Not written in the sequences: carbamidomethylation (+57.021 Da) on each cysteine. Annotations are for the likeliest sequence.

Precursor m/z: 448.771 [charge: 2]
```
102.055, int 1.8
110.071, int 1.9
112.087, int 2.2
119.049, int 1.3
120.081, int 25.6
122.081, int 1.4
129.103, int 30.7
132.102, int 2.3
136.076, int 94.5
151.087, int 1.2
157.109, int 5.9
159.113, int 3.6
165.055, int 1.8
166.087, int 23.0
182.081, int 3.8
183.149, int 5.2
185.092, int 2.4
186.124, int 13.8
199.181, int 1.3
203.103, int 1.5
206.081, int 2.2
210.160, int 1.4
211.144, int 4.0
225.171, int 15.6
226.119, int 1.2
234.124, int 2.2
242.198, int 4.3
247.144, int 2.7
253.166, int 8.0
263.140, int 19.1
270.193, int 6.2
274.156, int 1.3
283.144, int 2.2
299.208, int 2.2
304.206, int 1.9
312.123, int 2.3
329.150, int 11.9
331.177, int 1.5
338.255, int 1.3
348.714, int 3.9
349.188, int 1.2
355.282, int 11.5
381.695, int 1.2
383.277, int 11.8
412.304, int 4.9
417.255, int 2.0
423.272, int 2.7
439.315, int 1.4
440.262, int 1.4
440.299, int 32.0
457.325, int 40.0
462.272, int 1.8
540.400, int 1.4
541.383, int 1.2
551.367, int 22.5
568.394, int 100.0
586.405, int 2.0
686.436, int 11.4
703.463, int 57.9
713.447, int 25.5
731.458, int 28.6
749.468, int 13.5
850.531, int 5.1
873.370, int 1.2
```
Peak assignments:
ion	m/z
imm(R-NH3)	112.087
imm(F)	120.081
imm(Y)	136.076
y1	166.087
internal GK	186.124
a2	242.198
b2-NH3	253.166
b2	270.193
internal IGK	299.208
y2	329.150
internal GKY	349.188
a3	355.282
b3	383.277
a4	412.304
b4-NH3	423.272
precursor-NH3^2	440.262
b4	440.299
internal IGKY	462.272
a5	540.400
b5-NH3	551.367
b5	568.394
a6	703.463
b6-H2O	713.447
b6	731.458
Candidates:
1. RIIGKYF - very strong, 99%
Theoretical neutral mass: 895.5280 Da
Intensity explained: 70%
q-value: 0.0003
Protein's organism: Caenorhabditis elegans
Observed mass: 895.527 Da
Order taken from the database: R1-I2

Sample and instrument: Sample species: Caenorhabditis elegans. Recorded for this sample: strain: syp-4::ha(ie29); gfp::cosa-1(meIs8); genotype: HA-tagged SYP-4, GFP-tagged COSA-1; material: meiotic nuclei from germline; time: young adult (48 hours after L1); medium: peptone-enriched nematode growth medium with E. coli OP50; treatment: bait: anti-HA antibody (SYP-4::HA); extract: anti-HA immunoprecipitation, in-gel digestion. The digestion used chymotrypsin.